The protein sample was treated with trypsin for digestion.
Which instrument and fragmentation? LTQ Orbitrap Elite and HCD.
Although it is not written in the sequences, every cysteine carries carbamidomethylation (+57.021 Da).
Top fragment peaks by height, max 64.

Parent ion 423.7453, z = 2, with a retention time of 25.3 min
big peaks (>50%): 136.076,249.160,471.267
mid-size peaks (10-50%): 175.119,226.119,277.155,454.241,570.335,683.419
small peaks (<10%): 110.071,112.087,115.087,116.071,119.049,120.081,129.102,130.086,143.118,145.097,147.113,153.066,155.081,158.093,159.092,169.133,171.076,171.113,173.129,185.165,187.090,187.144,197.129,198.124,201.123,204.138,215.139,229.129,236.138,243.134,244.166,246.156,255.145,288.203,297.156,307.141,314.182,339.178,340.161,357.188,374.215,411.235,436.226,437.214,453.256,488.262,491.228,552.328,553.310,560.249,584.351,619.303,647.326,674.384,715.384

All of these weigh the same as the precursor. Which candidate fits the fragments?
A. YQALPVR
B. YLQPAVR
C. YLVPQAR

Final answer: C, YLVPQAR.

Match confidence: very strong
Peak identities:
471.267 y4
136.076 immonium Y
249.160 a2
570.335 y5
277.155 b2
175.119 y1
226.119 internal PQ
454.241 y4-NH3
683.419 y6
297.156 internal PQA
246.156 y2
374.215 y3
236.138 y4++
158.093 y1-NH3
553.310 y5-NH3
357.188 y3-NH3
453.256 y4-H2O
198.124 internal PQ-CO
112.087 immonium R-NH3
169.133 internal VP-CO
197.129 internal VP
229.129 y2-NH3